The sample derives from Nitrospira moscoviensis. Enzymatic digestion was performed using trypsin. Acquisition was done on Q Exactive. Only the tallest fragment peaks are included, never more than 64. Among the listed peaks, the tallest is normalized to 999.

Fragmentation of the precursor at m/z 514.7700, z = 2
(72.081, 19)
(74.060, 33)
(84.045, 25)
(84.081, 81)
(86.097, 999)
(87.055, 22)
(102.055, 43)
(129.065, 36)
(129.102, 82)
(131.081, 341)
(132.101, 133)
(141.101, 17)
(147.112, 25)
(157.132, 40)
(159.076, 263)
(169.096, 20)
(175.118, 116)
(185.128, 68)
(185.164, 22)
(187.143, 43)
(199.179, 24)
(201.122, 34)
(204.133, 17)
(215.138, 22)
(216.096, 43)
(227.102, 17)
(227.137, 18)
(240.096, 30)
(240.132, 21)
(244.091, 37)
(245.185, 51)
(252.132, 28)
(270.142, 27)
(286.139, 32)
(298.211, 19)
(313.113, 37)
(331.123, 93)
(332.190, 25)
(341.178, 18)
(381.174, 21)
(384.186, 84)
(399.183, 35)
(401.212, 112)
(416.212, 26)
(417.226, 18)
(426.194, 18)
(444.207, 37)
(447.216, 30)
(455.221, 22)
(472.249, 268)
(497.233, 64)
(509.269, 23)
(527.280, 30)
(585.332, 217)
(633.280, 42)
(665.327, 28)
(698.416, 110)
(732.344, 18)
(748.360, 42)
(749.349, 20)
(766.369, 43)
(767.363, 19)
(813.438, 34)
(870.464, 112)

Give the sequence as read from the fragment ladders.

Precursor record: m/z 514.7700 | charge 2+ | neutral mass 1027.525 Da.

Reading the y ions from the C-terminus, with water plus a proton (19.018) as the start:
y1 175.118: +156.100 = R
y3 401.212: +226.094 = a gap that may be E + P (this step gives no order)
y4 472.249: +71.037 = A
y5 585.332: +113.083 = L/I
y6 698.416: +113.084 = L/I
y7 813.438: +115.022 = D
y8 870.464: +57.026 = G
Remainder from the last y ion to MH+: 158.07 = a gap that may be A + S, or G + T (this step gives no order)

b series, N-terminal end first, starting from the mass of a proton (1.007):
b2 159.076: +158.069 = a gap that may be A + S, or G + T (this step gives no order)
b3 216.096: +57.020 = G
b4 331.123: +115.027 = D
b5 444.207: +113.084 = L/I

Putting the steps together: [158.069 Da]GDLLA[226.094 Da]R. This is not a full sequence. Read L as L or I.

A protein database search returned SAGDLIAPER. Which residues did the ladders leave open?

SA weighs 158.069, for the gap of 158.069.
PE weighs 226.095, for the gap of 226.094.
Its calculated mass is 1027.530 Da, and the precursor gives 1027.525.

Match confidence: 0.99
Fragment matches: 175.118 -> y1, 401.212 -> y3, 472.249 -> y4, 585.332 -> y5, 698.416 -> y6, 813.438 -> y7, 870.464 -> y8, 159.076 -> b2, 216.096 -> b3, 331.123 -> b4, 444.207 -> b5, 384.186 -> y3-NH3, 455.221 -> y4-NH3, 313.113 -> b4-H2O, 426.194 -> b5-H2O, 131.081 -> a2, 416.212 -> a5, 129.065 -> internal AG, 141.101 -> internal AP-CO, 157.132 -> internal IA-CO, 169.096 -> internal AP, 185.128 -> internal IA, 227.102 -> internal PE, 244.091 -> internal AGD, 286.139 -> internal GDL, 298.211 -> internal LIA, 84.045 -> immonium E-H2O, 86.097 -> immonium L/I, 102.055 -> immonium E